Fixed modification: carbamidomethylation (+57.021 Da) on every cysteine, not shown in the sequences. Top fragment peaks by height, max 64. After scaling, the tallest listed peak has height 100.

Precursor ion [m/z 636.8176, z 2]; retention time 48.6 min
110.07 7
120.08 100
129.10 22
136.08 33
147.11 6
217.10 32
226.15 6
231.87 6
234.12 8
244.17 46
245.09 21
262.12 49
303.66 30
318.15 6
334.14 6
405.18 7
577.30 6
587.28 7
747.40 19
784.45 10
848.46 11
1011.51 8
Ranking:
1. FNYTSVM[Oxidation]AVPK: 99%
Modifications: oxidation on M7
Chemical formula: C58H89N13O17S
Monoisotopic mass: 1271.6220 Da
Precursor error: -1.1 ppm
Share of listed intensity explained: 77%
Cleavages seen: 5 of 10
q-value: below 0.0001
Protein: Large ribosomal subunit protein uL5 (rplE, Q8DS25)
Position in protein: 21-31
Residues whose order the peaks leave open: F1-N2, S5-V9
Fragment assignments: 147.11 = y1 | 244.17 = y2 | 747.40 = y7 | 848.46 = y8 | 1011.51 = y9 | 262.12 = b2 | 129.10 = y1-H2O | 226.15 = y2-H2O | 784.45 = y8-CH4SO | 245.09 = b2-NH3 | 234.12 = a2 | 318.15 = int VM[Oxidation]A | 120.08 = Imm-F | 136.08 = Imm-Y

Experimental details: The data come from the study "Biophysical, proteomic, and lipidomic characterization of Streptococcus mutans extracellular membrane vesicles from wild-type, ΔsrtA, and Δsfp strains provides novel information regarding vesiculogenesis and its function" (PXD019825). The sample analysed here came from Streptococcus mutans serotype C. Conditions of this sample: material: cytoplasmic membrane; medium: Terleckyj defined medium; genotype: wild type. Protease used: trypsin. The mass spectrometer was Q Exactive HF.